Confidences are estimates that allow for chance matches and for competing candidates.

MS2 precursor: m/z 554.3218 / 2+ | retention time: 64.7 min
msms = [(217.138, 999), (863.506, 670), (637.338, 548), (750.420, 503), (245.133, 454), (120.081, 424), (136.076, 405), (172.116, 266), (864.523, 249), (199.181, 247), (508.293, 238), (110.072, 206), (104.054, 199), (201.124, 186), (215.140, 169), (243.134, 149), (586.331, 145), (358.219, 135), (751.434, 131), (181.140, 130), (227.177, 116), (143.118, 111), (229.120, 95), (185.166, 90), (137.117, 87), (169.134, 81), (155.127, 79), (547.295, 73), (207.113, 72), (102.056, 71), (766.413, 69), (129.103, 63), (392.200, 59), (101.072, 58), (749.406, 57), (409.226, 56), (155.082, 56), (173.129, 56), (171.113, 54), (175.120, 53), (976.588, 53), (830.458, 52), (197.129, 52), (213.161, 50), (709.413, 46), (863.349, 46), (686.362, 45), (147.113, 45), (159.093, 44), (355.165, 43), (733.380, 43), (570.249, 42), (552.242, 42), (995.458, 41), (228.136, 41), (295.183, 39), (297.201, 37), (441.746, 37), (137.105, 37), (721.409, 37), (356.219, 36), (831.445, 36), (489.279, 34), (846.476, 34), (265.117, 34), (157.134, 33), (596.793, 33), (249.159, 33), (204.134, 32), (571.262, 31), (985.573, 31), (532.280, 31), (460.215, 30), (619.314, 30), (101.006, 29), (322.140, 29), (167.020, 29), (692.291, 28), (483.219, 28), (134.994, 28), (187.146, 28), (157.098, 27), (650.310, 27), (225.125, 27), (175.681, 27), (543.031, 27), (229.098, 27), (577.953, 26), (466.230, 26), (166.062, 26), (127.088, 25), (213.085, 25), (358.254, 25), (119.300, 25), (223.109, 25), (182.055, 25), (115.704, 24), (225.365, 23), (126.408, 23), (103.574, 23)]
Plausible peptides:
1. MILLEVNNR[Label:13C(6)] (confident)
Modified residues: a heavy SILAC label on R9
Elemental formula: C41[13C]6H84N14O14S
Calculated monoisotopic mass: 1106.6213 Da
Precursor mass error: +6.9 ppm
Source protein: Actin-related protein 2/3 complex subunit 2 (ARPC2, O15144)
Observed mass: 1106.629 Da
Residues the ladder does not order: none
Explained peaks: 181.140 y1, 295.183 y2, 409.226 y3, 508.293 y4, 637.338 y5, 750.420 y6, 863.506 y7, 976.588 y8, 245.133 b2, 358.219 b3, 392.200 y3-NH3, 846.476 y7-NH3, 217.138 a2, 199.181 IL-CO internal, 201.124 EV-CO internal, 215.140 LE-CO internal, 225.125 LE-H2O internal, 227.177 IL internal, 229.120 EV internal, 243.134 LE internal, 356.219 LLE internal, 102.056 immonium E, 104.054 immonium M

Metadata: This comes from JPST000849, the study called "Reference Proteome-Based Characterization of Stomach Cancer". The sample derives from Homo sapiens. The sample: strain: SNU-16; material: cells; health: stomach cancer; fraction: fraction 6. The protease used was trypsin. The instrument was Q Exactive, and the fragmentation method was HCD.